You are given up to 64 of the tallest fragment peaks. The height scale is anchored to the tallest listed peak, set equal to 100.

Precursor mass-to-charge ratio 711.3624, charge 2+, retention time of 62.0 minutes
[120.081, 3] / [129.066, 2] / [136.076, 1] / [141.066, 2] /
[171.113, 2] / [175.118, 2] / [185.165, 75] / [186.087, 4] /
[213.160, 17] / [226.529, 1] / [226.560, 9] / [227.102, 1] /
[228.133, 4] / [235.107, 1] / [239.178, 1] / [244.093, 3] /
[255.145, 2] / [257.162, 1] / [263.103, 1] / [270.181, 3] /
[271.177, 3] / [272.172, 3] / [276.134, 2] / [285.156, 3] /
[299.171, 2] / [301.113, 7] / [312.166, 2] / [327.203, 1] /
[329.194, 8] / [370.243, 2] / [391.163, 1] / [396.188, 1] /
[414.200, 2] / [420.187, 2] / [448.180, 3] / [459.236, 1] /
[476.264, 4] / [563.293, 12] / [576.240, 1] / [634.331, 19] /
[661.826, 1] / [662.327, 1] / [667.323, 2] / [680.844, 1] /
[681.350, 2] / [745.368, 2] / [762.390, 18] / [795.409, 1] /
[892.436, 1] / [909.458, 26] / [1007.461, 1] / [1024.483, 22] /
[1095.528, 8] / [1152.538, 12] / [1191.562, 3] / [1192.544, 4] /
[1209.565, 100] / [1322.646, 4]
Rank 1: VIGGADFQASFGPR 0.99
Molecular formula: C64H96N18O19
Monoisotopic mass: 1420.7099 Da
Intensity explained: 91%
Bonds covered: 13 of 13
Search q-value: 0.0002
Stretches of unproven order: none
Annotated peaks:
- Imm-F, 120.081
- int. GA, 129.066
- int. IG, 171.113
- y1, 175.118
- a2, 185.165
- int. GGA, 186.087
- b2, 213.160
- int. IGG, 228.133
- int. SF, 235.107
- int. GAD, 244.093
- y2-NH3, 255.145
- int. DF, 263.103
- b3, 270.181
- y2, 272.172
- int. FQ, 276.134
- int. IGGA, 299.171
- int. GGAD, 301.113
- y3-NH3, 312.166
- b4, 327.203
- y3, 329.194
- int. DFQ, 391.163
- y4-NH3, 459.236
- y4, 476.264
- y5, 563.293
- y6, 634.331
- y13^2, 661.826
- y13^2 isotope, 662.327
- y7-NH3, 745.368
- y7, 762.390
- y8-NH3, 892.436
- y8, 909.458
- y9-NH3, 1007.461
- y9, 1024.483
- y10, 1095.528
- y11, 1152.538
- y12-H2O, 1191.562
- y12-NH3, 1192.544
- y12, 1209.565
- y13, 1322.646

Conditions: The origin of the sample is Fomitopsis pinicola. Digestion protease: trypsin. Instrument of acquisition: Orbitrap Exploris 480.